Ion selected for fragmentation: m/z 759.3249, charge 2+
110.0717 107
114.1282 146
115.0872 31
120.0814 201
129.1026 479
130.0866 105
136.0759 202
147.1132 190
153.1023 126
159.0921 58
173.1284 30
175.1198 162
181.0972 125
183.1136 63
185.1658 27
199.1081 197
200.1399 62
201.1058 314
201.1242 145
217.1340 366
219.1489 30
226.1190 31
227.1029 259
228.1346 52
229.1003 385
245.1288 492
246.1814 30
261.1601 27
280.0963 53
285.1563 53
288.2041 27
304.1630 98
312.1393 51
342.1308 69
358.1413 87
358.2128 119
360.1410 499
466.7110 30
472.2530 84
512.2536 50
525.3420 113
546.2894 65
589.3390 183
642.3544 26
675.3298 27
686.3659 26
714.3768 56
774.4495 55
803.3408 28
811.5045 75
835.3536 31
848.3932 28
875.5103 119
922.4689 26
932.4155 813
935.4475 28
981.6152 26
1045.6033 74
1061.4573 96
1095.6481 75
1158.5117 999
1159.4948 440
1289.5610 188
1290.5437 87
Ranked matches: {"MPMPEPC[+57.0215]ELEER": 0.99}
Modifications: carbamidomethylation on C7
Calculated mass: 1516.6360 Da
Precursor mass error: -0.5 ppm
Matched intensity: 46%
Bond coverage: 9 of 11
Measured neutral mass: 1516.635 Da
Stretches of unproven order: M1-P2, L9-E10
Peaks accounted for: 1158.5117 -> y9 | 932.4155 -> y7 | 360.1410 -> b3 | 229.1003 -> b2 | 201.1058 -> a2 | 227.1029 -> int PE | 199.1081 -> int PE-CO | 1289.5610 -> y10 | 175.1198 -> y1 | 304.1630 -> y2 | 1061.4573 -> y8 | 358.1413 -> int MPE | 342.1308 -> b3-H2O | 546.2894 -> y4 | 835.3536 -> y6 | 466.7110 -> y7(2+) | 675.3298 -> y5
Another precursor seems to contribute: PFLNGLTGKPVM[+15.9949]VK (2+), giving 147.1132 -> y1 | 245.1288 -> b2 | 246.1814 -> y2 | 358.2128 -> b3 | 472.2530 -> b4 | 589.3390 -> y5 | 774.4495 -> y7 | 1045.6033 -> y10

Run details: organism=Homo sapiens. The sample: material: cell line; strain: HEYA8. Protease: trypsin. The technique used to fragment the peptides was HCD.